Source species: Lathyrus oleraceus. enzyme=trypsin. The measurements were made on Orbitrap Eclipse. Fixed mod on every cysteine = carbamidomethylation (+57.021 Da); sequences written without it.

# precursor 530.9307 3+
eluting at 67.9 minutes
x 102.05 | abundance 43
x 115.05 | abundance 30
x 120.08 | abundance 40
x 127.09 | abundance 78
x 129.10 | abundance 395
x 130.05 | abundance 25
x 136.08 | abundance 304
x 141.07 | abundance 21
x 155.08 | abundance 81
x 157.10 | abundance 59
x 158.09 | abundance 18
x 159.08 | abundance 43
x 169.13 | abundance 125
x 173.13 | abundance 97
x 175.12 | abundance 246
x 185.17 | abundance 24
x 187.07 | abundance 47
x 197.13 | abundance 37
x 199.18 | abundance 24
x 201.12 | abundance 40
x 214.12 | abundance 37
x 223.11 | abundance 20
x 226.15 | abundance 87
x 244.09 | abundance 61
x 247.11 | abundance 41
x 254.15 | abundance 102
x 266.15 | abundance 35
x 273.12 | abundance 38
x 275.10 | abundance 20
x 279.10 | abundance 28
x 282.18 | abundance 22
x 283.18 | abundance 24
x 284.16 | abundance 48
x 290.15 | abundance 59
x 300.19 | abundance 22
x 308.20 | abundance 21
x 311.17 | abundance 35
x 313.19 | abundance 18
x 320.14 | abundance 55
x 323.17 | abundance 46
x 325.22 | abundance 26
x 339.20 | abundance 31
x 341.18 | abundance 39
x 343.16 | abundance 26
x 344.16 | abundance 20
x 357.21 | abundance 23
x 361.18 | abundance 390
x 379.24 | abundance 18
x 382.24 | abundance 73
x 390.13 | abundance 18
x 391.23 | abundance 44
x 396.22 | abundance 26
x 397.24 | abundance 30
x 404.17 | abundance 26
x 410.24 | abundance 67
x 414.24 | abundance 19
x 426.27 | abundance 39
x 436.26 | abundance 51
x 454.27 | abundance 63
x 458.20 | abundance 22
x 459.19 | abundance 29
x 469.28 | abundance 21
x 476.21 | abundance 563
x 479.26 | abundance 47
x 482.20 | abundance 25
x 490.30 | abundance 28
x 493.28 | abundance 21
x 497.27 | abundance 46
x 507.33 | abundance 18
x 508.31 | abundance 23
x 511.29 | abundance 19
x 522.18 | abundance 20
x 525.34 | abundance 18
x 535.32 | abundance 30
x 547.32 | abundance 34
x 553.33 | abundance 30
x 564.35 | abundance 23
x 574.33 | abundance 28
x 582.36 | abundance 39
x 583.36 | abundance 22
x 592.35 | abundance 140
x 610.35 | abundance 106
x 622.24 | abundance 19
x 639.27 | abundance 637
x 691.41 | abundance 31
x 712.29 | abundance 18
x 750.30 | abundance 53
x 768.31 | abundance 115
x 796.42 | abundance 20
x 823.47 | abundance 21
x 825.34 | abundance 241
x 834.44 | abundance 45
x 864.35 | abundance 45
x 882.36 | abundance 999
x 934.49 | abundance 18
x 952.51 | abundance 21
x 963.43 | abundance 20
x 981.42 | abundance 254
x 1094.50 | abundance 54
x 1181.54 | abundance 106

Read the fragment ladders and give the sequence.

The uncharged mass of the precursor at m/z 530.9307 (3+) is 1589.770 Da.

y series | from C-terminus | start H2O + H+ (19.018):
y1 175.12: +156.10 = R
y2 290.15: +115.03 = D
y3 361.18: +71.03 = A
y4 476.21: +115.03 = D
y5 639.27: +163.06 = Y
y6 768.31: +129.04 = E
y7 825.34: +57.03 = G
y8 882.36: +57.02 = G
y9 981.42: +99.06 = V
y10 1094.50: +113.08 = L/I
y11 1181.54: +87.04 = S
From the final y ion to the full peptide (MH+): 409.24 = an unassigned stretch

b ions, from the N-terminus, starting at a proton (1.007):
b? 157.10: +156.09 = possibly R, or G + V
b? 214.12: +57.02 = G
b? 311.17: +97.05 = P
b? 410.24: +99.07 = V
b? 497.27: +87.03 = S
b? 610.35: +113.08 = L/I
b? 823.47: +213.12 = possibly G + R, or N + V
b? 952.51: +129.04 = E

Partial sequence: <gap 156.09>GPVSLVGGEYDADR. Each L may be isoleucine.

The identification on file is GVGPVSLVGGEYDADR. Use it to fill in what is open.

156.09: GV, 156.090 by calculation
Calculated mass 1589.769 Da; observed 1589.770 Da.

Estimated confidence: very high
Marked peaks:
| m/z | ion |
|---|---|
| 102.05 | immonium E |
| 115.05 | int(GG) |
| 127.09 | int(GP-CO) |
| 129.10 | a2 |
| 136.08 | immonium Y |
| 155.08 | int(GP) |
| 157.10 | b2 |
| 158.09 | y1-NH3 |
| 159.08 | int(GE-CO) |
| 169.13 | int(PV-CO) |
| 173.13 | int(SL-CO) |
| 175.12 | y1 |
| 187.07 | int(GE) |
| 197.13 | int(PV) |
| 201.12 | int(SL) |
| 214.12 | b3 |
| 244.09 | int(GGE) |
| 254.15 | int(VGP) |
| 266.15 | int(PVS-H2O) |
| 273.12 | y2-NH3 |
| 279.10 | int(YD) |
| 282.18 | int(VSL-H2O) |
| 283.18 | a4 |
| 284.16 | int(PVS) |
| 290.15 | y2 |
| 300.19 | int(VSL) |
| 311.17 | b4 |
| 320.14 | y5++ |
| 341.18 | int(GPVS) |
| 343.16 | int(VGGE) |
| 344.16 | y3-NH3 |
| 357.21 | int(SLVG) |
| 361.18 | y3 |
| 382.24 | a5 |
| 397.24 | int(PVSL) |
| 404.17 | y7-H2O++ |
| 410.24 | b5 |
| 458.20 | y4-H2O |
| 459.19 | y4-NH3 |
| 469.28 | a6 |
| 476.21 | y4 |
| 479.26 | b6-H2O |
| 497.27 | b6 |
| 553.33 | int(PVSLVG) |
| 582.36 | a7 |
| 592.35 | b7-H2O |
| 610.35 | b7 |
| 639.27 | y5 |
| 691.41 | b8-H2O |
| 750.30 | y6-H2O |
| 768.31 | y6 |
| 823.47 | b10 |
| 825.34 | y7 |
| 864.35 | y8-H2O |
| 882.36 | y8 |
| 934.49 | b11-H2O |
| 952.51 | b11 |
| 981.42 | y9 |
| 1094.50 | y10 |
| 1181.54 | y11 |